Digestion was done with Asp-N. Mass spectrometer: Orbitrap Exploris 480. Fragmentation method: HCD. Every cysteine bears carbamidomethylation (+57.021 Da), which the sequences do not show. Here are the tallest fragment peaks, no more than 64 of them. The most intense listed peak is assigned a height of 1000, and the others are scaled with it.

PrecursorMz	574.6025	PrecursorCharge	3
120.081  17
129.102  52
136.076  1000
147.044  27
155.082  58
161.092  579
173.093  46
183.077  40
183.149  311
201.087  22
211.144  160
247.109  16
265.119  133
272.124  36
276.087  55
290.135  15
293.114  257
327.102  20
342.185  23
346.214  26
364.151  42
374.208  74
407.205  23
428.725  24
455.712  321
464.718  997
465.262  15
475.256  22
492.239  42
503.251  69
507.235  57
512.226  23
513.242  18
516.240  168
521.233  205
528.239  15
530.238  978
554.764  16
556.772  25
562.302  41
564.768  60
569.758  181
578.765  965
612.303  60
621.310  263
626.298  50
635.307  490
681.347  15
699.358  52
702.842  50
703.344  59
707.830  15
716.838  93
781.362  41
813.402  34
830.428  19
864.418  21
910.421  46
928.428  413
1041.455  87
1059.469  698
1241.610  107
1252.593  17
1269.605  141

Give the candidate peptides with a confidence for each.
1. EYIRHNDMPIYEAA [0.99]

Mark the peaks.
136.076 -> imm(Y), 161.092 -> y(2), 173.093 -> internal EA-CO, 183.077 -> internal EA-H2O, 183.149 -> internal PI-CO, 201.087 -> internal EA, 211.144 -> internal PI, 265.119 -> a(2), 272.124 -> y(3)-H2O, 290.135 -> y(3), 293.114 -> b(2), 342.185 -> internal MPI, 364.151 -> internal YEA, 374.208 -> internal PIY, 407.205 -> b(6)^2, 455.712 -> b(7)-H2O^2, 464.718 -> b(7)^2, 503.251 -> internal PIYE, 521.233 -> b(8)-H2O^2, 530.238 -> b(8)^2, 562.302 -> b(4), 569.758 -> b(9)-H2O^2, 578.765 -> b(9)^2, 626.298 -> b(10)-H2O^2, 635.307 -> b(10)^2, 681.347 -> b(5)-H2O, 699.358 -> b(5), 707.830 -> b(11)-H2O^2, 716.838 -> b(11)^2, 781.362 -> b(12)^2, 813.402 -> b(6), 910.421 -> b(7)-H2O, 928.428 -> b(7), 1041.455 -> b(8)-H2O, 1059.469 -> b(8), 1241.610 -> a(10), 1269.605 -> b(10)

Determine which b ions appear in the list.
b2, b4, b5, b6, b7, b8, b9, b10, b11 and b12.

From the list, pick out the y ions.
y2 and y3.

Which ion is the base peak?
mz=136.076; ion=imm(Y); description=the immonium ion of tyrosine